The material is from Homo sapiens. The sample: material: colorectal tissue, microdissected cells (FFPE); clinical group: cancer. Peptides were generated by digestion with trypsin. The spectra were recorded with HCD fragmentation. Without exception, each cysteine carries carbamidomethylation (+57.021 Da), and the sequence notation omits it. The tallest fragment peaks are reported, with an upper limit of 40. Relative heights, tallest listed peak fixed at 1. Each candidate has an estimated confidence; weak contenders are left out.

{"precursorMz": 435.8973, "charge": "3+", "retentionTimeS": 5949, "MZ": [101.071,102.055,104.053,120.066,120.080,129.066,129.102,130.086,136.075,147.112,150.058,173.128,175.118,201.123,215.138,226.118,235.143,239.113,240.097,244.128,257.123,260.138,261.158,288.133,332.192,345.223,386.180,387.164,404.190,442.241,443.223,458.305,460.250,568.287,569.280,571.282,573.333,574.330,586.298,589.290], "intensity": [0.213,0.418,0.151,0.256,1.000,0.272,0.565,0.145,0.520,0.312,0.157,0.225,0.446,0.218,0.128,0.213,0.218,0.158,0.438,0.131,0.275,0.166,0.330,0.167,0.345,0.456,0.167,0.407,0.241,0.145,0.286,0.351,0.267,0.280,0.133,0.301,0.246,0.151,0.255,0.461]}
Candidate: QQFLSLEQANK [near certain, 99%]
Modifications: none
Formula: C57H92N16O19
Calculated mass: 1304.6725 Da
Error: -1.8 ppm
Species: Homo sapiens
Precursor neutral mass: 1304.670 Da
Matched peaks: 120.080 = F immonium, 129.102 = y1-H2O, 589.290 = y5, 240.097 = b2-NH3, 102.055 = E immonium, 387.164 = b3-NH3, 332.192 = y3, 261.158 = y2, 147.112 = y1, 571.282 = y5-H2O, 443.223 = y4-NH3, 257.123 = b2, 460.250 = y4, 586.298 = b5-H2O, 404.190 = b3, 173.128 = LS-CO internal, 201.123 = LS internal, 101.071 = a1, 386.180 = b3-H2O, 239.113 = b2-H2O, 130.086 = y1-NH3, 442.241 = y4-H2O, 244.128 = y2-NH3